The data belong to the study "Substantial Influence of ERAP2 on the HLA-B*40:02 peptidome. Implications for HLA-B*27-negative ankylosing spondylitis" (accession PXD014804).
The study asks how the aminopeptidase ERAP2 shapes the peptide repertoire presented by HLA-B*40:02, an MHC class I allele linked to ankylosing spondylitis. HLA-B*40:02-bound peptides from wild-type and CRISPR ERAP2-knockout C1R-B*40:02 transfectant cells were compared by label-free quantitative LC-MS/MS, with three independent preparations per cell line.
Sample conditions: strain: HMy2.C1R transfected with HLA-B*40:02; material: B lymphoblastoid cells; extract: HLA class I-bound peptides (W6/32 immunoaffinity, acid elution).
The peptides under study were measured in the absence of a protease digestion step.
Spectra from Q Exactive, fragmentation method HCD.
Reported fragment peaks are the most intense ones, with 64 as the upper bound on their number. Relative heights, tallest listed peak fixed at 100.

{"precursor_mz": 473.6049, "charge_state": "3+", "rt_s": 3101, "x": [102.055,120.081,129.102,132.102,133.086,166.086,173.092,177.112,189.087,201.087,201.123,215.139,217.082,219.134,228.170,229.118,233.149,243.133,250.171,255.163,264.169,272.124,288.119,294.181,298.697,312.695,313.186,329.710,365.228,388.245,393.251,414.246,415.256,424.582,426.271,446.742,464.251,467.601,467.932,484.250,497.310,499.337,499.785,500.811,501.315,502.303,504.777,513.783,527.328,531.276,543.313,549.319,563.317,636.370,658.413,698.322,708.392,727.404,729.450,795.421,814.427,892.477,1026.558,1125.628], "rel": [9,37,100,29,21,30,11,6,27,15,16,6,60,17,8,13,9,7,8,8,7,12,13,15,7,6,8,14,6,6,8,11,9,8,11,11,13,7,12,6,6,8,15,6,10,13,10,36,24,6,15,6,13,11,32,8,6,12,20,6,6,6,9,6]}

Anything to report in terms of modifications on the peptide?
Nope.

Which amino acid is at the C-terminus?
Phenylalanine, i.e. F.

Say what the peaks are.
E immonium	102.06
F immonium	120.08
y1	166.09
b4-H2O++	255.16
b4++	264.17
PSS internal	272.12
y2	294.18
b5++	312.70
y3	393.25
b3	414.25
KLPS internal	426.27
y8++	446.74
b8++	464.25
precursor-H2O+++	467.60
precursor-NH3+++	467.93
a4	499.34
b9-H2O++	504.78
b9++	513.78
b4	527.33
b10++	563.32
y6	708.39
y7	795.42
y8	892.48
b9	1026.56
b10	1125.63

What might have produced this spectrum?
REKLPSSEVVKF
Estimated probability: 99%

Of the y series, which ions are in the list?
y1, y2, y3, y6, y7 and y8.